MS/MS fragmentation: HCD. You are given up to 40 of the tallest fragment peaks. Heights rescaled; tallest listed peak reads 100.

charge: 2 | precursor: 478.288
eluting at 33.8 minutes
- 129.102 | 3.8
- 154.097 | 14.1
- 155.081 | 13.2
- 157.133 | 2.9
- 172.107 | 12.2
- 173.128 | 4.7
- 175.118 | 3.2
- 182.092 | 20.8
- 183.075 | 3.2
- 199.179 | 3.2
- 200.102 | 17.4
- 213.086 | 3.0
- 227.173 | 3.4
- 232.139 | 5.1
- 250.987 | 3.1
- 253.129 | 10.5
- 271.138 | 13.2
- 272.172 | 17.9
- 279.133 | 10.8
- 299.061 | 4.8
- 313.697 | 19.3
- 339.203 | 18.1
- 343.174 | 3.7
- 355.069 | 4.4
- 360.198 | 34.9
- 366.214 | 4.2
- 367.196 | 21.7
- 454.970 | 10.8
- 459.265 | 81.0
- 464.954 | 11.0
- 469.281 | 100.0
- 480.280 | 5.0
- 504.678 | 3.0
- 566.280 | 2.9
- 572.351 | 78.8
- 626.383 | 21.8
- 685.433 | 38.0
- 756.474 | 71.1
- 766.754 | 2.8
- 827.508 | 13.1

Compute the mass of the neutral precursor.
Mass (neutral) 954.561 Da, computed as (m/z − 1.00728) × 2.

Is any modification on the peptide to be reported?
No, none.

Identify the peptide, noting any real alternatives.
QAALLVQGR
Est. probability: 99%

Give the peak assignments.
- a2, 172.107
- y1, 175.118
- b2-H2O, 182.092
- b2-NH3, 183.075
- internal LL-CO, 199.179
- b2, 200.102
- internal LL, 227.173
- y2, 232.139
- b3-H2O, 253.129
- b3, 271.138
- y3-NH3, 343.174
- y3, 360.198
- b4-H2O, 366.214
- b4-NH3, 367.196
- y4, 459.265
- precursor-H2O++, 469.281
- b5-NH3, 480.280
- y5, 572.351
- y6, 685.433
- y7, 756.474
- y8, 827.508

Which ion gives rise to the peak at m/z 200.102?
The peak at m/z 200.102 is assigned to b2, which represents the first 2 residues (QA), charge 1+.

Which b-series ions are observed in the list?
b2 and b3.